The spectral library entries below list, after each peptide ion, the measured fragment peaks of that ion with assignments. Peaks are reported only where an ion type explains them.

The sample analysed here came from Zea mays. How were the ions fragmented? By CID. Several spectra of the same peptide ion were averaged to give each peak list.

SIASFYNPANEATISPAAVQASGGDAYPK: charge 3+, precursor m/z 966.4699
216.098:19.9 <internal ASG>,
240.130:12.7 <internal PAA>,
407.221:14.5 <y3>,
412.174:45.5 <internal PANE>,
488.246:25.4 <b5-H2O>,
506.253:13.3 <b5>,
633.284:15.5 <y6-NH3>,
650.307:53.7 <y6>,
651.302:18.8 <b6-H2O>,
666.326:100.0 <y14++>,
669.318:13.1 <b6>,
707.328:24.0 <y7>,
709.841:33.0 <y15++>,
710.348:51.7 <y15++ iso1>,
783.362:13.8 <b7>,
794.350:22.5 <y8>,
865.393:62.6 <y9>,
993.466:48.1 <y10>,
1058.011:24.6 <y22++>,
1092.517:39.1 <y11>
Confidence: 99%

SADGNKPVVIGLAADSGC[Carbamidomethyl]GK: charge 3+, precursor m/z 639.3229
421.176:11.7 <y4>,
424.281:5.6 <internal KPVV>,
434.729:5.9 <b9++>,
508.212:23.4 <y5>,
509.207:7.1 <y5 iso1>,
519.773:15.7 <b11++>,
573.255:8.1 <b6>,
623.236:43.4 <y6>,
694.273:100.0 <y7>,
747.300:6.3 <y8-H2O>,
765.309:97.6 <y8>,
769.375:37.5 <b8>,
840.437:10.0 <a9>,
850.429:6.4 <b9-H2O>,
868.440:57.1 <b9>,
878.394:19.9 <y9>,
879.433:10.1 <y18++>,
935.412:59.1 <y10>,
981.524:12.8 <b10>,
1038.542:42.1 <b11>,
1048.502:15.8 <y11>,
1151.631:4.5 <b12>
Confidence: 99%